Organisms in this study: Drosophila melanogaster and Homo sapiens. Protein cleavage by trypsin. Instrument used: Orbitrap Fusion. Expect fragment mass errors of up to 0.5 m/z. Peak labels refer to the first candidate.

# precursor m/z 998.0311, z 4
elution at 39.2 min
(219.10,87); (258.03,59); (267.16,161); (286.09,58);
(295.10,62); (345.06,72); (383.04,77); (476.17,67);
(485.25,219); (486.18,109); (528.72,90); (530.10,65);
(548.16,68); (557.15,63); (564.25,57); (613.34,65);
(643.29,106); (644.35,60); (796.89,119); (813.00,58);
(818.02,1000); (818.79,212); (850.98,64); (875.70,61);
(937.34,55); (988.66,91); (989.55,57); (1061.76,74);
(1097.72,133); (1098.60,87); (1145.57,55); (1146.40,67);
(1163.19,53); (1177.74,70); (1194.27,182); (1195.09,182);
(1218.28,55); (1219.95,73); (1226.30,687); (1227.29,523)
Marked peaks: {"485.25": "y(4)", "613.34": "y(5) +K", "875.70": "y(15)++", "988.66": "y(17)++ +LL", "1097.72": "y(19)++ +AM[+15.9949]", "1226.30": "y(21)++ +PC[+57.0215]", "818.02": "y(21)+++", "850.98": "y(22)+++ +V", "295.10": "b(2) +YM", "548.16": "b(5) +PGV", "937.34": "b(8) +EFL", "258.03": "y(2)-NH3", "530.10": "b(5)-H2O", "267.16": "a(2)", "1194.27": "y(33)-H2O+++ or y(33)-NH3+++"}
Sequence: YMPGVEFLGATDSAVPC[+57.0215]AM[+15.9949]LLNLAQVLQEQLKPLKK (0.90)
Modified residues: carbamidomethylation on C17 and oxidation on M19
Elemental formula: C179H294N44O52S3
Calculated monoisotopic mass: 3988.0876 Da
Residues whose order the peaks leave open: Y1-M2, P3-V5, E6-L8, G9-A14, P16-C17, A18-M19, N22-L31, P33-K36